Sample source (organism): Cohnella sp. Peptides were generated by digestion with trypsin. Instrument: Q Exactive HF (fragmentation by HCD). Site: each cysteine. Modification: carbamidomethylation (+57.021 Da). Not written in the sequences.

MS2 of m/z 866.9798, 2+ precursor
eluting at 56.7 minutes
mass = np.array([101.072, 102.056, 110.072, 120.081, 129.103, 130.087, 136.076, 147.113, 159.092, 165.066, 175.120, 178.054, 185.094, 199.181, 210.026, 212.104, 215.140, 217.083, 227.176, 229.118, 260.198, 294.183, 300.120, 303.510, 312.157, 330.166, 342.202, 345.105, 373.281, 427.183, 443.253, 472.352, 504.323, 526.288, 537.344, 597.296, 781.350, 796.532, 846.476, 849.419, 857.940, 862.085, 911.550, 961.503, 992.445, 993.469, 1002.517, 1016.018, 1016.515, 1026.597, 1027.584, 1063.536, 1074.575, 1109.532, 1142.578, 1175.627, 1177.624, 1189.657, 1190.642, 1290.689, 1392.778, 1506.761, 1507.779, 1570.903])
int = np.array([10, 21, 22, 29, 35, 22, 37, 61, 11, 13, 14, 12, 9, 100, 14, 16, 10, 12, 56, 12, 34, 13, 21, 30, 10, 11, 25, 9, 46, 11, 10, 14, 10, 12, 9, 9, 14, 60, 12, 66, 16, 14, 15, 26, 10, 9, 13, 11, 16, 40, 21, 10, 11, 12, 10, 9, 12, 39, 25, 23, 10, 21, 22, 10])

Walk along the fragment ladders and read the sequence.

Charge 2+ and m/z 866.9798 put the neutral mass of the precursor at 1731.945 Da.

Reading the y ions from the C-terminus, with water plus a proton (19.018) as the start:
y1 147.113: +128.095 = K
y2 260.198: +113.085 = L/I
y3 373.281: +113.083 = L/I
y4 472.352: +99.071 = V
y ion 796.532: +324.180 = an unresolved gap
y ion 911.550: +115.018 = D
y ion 1189.657: +278.107 = tentatively D + Y, or F + M, order unknown
y ion 1290.689: +101.032 = T
y ion 1506.761: +216.072 = tentatively D + T, or E + S, order unknown
Delta (MH+ - last y): 226.19 = an unresolved gap

b series, N-terminal residue first, counted from a proton (1.007):
b2 227.176: +226.169 = a mass that would fit L/I + L/I
b3 342.202: +115.026 = D
b4 443.253: +101.051 = T

That gives {226.169}DTT{278.107}D{324.180}VLLK; these steps do not settle the rest. I and L are not distinguished.

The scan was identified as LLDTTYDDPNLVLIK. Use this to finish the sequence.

LL accounts for the 226.169 gap (calc. 226.168).
YD accounts for the 278.107 gap (calc. 278.090).
PNL accounts for the 324.180 gap (calc. 324.180).
Total: 1731.929 Da calculated, 1731.945 Da from the precursor.

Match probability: 99%
Peak identities: y1-H2O = 129.103, y1-NH3 = 130.087, imm. Y = 136.076, y1 = 147.113, a2 = 199.181, internal PN = 212.104, internal DT = 217.083, b2 = 227.176, internal LD = 229.118, y2 = 260.198, internal LDT-H2O = 312.157, internal LDT = 330.166, b3 = 342.202, y3 = 373.281, b4 = 443.253, y4 = 472.352, b5-H2O = 526.288, internal PNLVL = 537.344, y7 = 796.532, y8 = 911.550, y9 = 1026.597, y10 = 1189.657, y11 = 1290.689, y13 = 1506.761